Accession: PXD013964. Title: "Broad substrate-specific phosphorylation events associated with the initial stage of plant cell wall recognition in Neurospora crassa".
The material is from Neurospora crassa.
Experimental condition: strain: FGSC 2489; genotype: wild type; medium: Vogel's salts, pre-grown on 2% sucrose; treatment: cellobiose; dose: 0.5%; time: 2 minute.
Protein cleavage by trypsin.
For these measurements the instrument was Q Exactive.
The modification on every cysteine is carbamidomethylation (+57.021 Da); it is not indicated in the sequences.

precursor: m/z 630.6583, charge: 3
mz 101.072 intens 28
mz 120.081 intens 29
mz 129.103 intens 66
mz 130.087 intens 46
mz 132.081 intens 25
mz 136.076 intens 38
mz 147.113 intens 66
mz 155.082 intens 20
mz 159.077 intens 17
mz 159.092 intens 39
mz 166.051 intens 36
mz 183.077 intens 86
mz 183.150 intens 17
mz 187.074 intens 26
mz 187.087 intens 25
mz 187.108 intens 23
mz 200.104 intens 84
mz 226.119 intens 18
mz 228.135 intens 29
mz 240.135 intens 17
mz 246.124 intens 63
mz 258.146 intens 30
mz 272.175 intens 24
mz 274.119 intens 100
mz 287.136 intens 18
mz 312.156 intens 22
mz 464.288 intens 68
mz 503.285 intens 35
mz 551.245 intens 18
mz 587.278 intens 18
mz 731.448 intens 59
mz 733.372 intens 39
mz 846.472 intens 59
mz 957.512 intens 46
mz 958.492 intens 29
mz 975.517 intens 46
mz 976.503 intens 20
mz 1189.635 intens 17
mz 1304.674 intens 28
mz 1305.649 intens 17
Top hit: AQSWIDTINKTEGGLEK
Reliability: very high, 99%
Alternatives: nothing close
Modifications: none | Formula: C82H132N22O29 | Precursor error: +0.0 ppm | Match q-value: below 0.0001 | From protein: 1,4-alpha-glucan-branching enzyme (NCU05429, V5IQZ6) | Position in protein: 51-67 | Protein's organism: Neurospora crassa | Residues whose order the peaks leave open: A1-Q2, W4-I5, T7-I8, N9-K10, T11-E12, G13-E16
Peaks accounted for: 101.072 [immonium Q]; 129.103 [y1-H2O]; 130.087 [y1-NH3]; 147.113 [y1]; 159.077 [int EG-CO]; 159.092 [immonium W]; 183.077 [b2-NH3]; 187.074 [int EG]; 200.104 [b2]; 228.135 [int IN]; 246.124 [int SW-CO]; 258.146 [y2-H2O]; 274.119 [int SW]; 287.136 [b3]; 503.285 [y5]; 733.372 [y7]; 957.512 [y9-H2O]; 958.492 [y9-NH3]; 975.517 [y9]; 1189.635 [y11]; 1304.674 [y12]